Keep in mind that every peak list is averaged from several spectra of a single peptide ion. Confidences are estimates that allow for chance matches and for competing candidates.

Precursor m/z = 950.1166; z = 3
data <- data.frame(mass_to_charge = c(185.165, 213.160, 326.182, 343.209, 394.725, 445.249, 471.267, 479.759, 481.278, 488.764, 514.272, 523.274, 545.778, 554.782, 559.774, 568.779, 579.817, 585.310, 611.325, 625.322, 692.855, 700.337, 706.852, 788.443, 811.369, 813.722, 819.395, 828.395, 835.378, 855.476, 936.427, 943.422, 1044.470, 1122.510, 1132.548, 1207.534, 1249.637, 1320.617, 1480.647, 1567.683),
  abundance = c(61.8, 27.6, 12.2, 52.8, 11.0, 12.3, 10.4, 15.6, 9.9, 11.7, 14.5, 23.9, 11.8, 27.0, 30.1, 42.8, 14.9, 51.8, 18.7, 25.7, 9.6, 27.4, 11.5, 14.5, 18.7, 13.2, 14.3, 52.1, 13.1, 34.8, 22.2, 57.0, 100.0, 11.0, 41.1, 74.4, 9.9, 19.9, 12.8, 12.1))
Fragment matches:
y3 +PAR: 343.209
y4 +Q: 471.267
y5 +N: 585.310
y6 +D: 700.337
y7 +Q: 828.395
y8 +D: 943.422
y9 +T: 1044.470
y10 +Y: 1207.534
y11 +L: 1320.617
y12 +C[+57.0215]: 1480.647
y13 +S: 1567.683
y3-NH3: 326.182
y7-NH3: 811.369
internal LV-CO: 185.165
internal LV: 213.160
Proposed peptide: AEKLVAM[+15.9949]GGIGHTSC[+57.0215]LYTDQDNQPAR, probability 90%
Source protein: Bifunctional aldehyde-alcohol dehydrogenase AdhE (adhE, P0A9Q7); Protein positions: 356-381; Taxon: Escherichia coli; Residues whose order the peaks leave open: A1-T13, P24-R26

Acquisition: This sample is of Escherichia coli origin. Dissociation method: HCD.